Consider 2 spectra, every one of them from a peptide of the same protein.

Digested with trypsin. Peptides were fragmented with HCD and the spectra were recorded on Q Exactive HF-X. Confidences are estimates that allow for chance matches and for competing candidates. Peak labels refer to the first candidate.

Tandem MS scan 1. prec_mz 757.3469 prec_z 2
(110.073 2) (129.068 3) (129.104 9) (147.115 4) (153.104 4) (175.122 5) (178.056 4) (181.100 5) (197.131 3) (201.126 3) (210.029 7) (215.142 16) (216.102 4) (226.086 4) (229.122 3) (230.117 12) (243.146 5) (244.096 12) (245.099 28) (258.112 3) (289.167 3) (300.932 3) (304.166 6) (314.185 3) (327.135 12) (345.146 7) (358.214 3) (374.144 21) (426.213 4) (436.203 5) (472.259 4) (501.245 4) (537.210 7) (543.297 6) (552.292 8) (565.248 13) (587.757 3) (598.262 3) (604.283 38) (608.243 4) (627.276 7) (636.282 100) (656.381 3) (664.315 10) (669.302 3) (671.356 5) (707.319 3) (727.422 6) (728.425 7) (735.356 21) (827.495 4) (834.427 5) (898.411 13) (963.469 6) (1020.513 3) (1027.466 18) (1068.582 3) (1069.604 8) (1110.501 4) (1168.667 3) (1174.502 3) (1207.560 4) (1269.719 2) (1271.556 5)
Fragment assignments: [(175.122, "y1"), (289.167, "y2"), (436.203, "y3"), (565.248, "y4"), (664.315, "y5"), (735.356, "y6"), (1027.466, "y8"), (1174.502, "y9"), (587.757, "y9 2+"), (1271.556, "y10"), (636.282, "y10 2+"), (501.245, "y4-CH4SO"), (671.356, "y6-CH4SO"), (834.427, "y7-CH4SO"), (963.469, "y8-CH4SO"), (1110.501, "y9-CH4SO"), (1207.560, "y10-CH4SO"), (604.283, "y10-CH4SO 2+"), (627.276, "y10-H2O 2+"), (598.262, "b5-H2O"), (215.142, "a2"), (201.126, "int(VE-CO)"), (229.122, "int(VE)"), (245.099, "int(PM[Oxidation])"), (374.144, "int(PM[Oxidation]E)"), (537.210, "int(PM[Oxidation]EY)"), (608.243, "int(PM[Oxidation]EYA)"), (707.319, "int(PM[Oxidation]EYAV)")]
Assignment: ELPM[Oxidation]EYAVEM[Oxidation]NR
P(correct): 0.99

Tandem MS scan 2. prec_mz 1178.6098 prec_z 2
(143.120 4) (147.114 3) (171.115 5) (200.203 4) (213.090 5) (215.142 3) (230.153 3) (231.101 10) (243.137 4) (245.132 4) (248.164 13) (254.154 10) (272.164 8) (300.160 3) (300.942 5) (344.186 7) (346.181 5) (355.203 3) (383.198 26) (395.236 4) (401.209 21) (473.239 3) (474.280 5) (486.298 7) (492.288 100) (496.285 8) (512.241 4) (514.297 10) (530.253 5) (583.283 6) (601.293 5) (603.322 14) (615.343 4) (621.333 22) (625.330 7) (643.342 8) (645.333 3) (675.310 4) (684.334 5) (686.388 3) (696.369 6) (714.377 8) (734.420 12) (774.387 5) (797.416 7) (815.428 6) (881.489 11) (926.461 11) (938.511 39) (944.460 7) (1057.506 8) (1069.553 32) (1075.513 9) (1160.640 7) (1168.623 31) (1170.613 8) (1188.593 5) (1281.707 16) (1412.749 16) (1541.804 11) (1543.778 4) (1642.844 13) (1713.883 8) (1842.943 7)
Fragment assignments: [(147.114, "y1"), (248.164, "y2"), (395.236, "y3"), (492.288, "y4"), (621.333, "y5"), (734.420, "y6"), (881.489, "y7"), (938.511, "y8"), (1069.553, "y9"), (1168.623, "y10"), (1281.707, "y11"), (1412.749, "y12"), (1541.804, "y13"), (1642.844, "y14"), (1713.883, "y15"), (1842.943, "y16"), (171.115, "b2"), (272.164, "b3"), (401.209, "b4"), (514.297, "b5"), (643.342, "b6"), (714.377, "b7"), (815.428, "b8"), (1075.513, "b10"), (1188.593, "b11"), (230.153, "y2-H2O"), (474.280, "y4-H2O"), (603.322, "y5-H2O"), (254.154, "b3-H2O"), (383.198, "b4-H2O"), (496.285, "b5-H2O"), (625.330, "b6-H2O"), (696.369, "b7-H2O"), (797.416, "b8-H2O"), (926.461, "b9-H2O"), (1057.506, "b10-H2O"), (143.120, "a2"), (486.298, "a5"), (615.343, "a6"), (213.090, "int(TE-H2O)"), (215.142, "int(LT)"), (231.101, "int(TE)"), (243.137, "int(EI)"), (245.132, "int(PF)"), (344.186, "int(LTE)"), (346.181, "int(PFT)")]
Assignment: GLTEIEATEMIVMGFIEPFTK
P(correct): 0.99

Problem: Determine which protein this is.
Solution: Fe-S cluster assembly protein SufB (sufB, A0A1D2KL64, Brochothrix thermosphacta).

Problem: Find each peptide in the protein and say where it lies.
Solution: GLTEIEATEMIVMGFIEPFTK (422-442), ELPMEYAVEMNR (443-454).

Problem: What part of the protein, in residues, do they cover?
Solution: The peptides include 33 of the 465 residues of the protein (7%).